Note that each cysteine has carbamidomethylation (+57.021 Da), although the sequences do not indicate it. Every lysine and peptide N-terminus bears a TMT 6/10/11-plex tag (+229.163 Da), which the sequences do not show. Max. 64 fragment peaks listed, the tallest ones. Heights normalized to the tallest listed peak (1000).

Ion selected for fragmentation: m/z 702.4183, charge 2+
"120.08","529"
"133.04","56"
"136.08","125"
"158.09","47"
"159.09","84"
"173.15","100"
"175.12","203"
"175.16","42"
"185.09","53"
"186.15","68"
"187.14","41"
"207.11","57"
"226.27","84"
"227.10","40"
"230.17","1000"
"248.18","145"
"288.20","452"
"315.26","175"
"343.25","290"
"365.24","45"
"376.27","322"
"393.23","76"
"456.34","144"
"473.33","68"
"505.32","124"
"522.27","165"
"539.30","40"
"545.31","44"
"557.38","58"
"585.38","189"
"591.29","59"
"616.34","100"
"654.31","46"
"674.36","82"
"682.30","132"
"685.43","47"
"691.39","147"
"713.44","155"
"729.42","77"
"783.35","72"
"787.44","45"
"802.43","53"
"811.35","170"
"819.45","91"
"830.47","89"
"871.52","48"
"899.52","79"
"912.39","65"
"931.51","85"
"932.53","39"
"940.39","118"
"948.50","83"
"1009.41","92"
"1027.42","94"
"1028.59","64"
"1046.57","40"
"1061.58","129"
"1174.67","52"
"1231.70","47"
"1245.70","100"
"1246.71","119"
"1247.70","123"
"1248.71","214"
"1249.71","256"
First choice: LLEQWEK (confidence 0.99)
Formula: C60[13C]8H108N12[15N]2O17 | Theoretical neutral mass: 1402.8226 Da | Precursor mass error: -0.4 ppm | Intensity explained: 39% | Bonds covered: 6 of 6 | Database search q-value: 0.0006 | Precursor neutral mass: 1402.822 Da
Interpreted peaks: 159.09 = W immonium, 230.17 = tag ion, 315.26 = a1, 343.25 = b1, 376.27 = y1, 456.34 = b2, 505.32 = y2, 557.38 = a3, 585.38 = b3, 691.39 = y3, 713.44 = b4, 802.43 = y4-NH3, 819.45 = y4, 871.52 = a5, 899.52 = b5, 948.50 = y5, 1061.58 = y6

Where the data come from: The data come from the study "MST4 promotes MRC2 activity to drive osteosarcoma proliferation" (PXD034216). The sample comes from Homo sapiens. Sample details: strain: SaOS-2; material: osteosarcoma cells; tmt mix: MST4 overexpression and empty vector control, three replicates each. Protein digestion was performed with trypsin. Acquired on Orbitrap Fusion with HCD.